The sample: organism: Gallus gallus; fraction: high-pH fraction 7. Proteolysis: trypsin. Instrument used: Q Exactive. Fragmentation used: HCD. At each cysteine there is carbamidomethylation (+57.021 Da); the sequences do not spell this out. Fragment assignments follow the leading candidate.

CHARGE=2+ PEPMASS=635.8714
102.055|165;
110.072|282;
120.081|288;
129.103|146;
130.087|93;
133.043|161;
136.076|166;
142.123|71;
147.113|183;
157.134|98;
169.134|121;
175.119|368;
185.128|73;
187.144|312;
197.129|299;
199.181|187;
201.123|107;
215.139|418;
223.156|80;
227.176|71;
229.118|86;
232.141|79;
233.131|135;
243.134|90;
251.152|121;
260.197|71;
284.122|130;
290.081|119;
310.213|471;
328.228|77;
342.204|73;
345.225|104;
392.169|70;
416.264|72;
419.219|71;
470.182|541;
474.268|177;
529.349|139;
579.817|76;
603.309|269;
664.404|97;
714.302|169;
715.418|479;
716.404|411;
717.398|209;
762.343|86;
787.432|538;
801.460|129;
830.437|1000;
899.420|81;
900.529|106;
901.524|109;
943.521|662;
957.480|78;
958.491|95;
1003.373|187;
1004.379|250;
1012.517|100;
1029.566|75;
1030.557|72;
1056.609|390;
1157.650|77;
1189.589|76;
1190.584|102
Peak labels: y7 (830.437) | y8 (943.521) | y6 (715.418) | b3-H2O (310.213) | b2 (215.139) | y9 (1056.609) | y1 (175.119) | a2 (187.144) | b2-H2O (197.129) | immonium E (102.055) | y4 (529.349) | b3 (328.228) | y10 (1157.650) | int(LLD) (342.204) | y3 (416.264)
Interpretation: LTLLDGELLQR - 99%
Modified residues: none | Calculated monoisotopic mass: 1269.7293 Da | Mass error: -0.8 ppm | Intensity explained: 41% | Bonds covered: 8 of 10 | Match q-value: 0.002 | Organism: Gallus gallus | Neutral mass: 1269.728 Da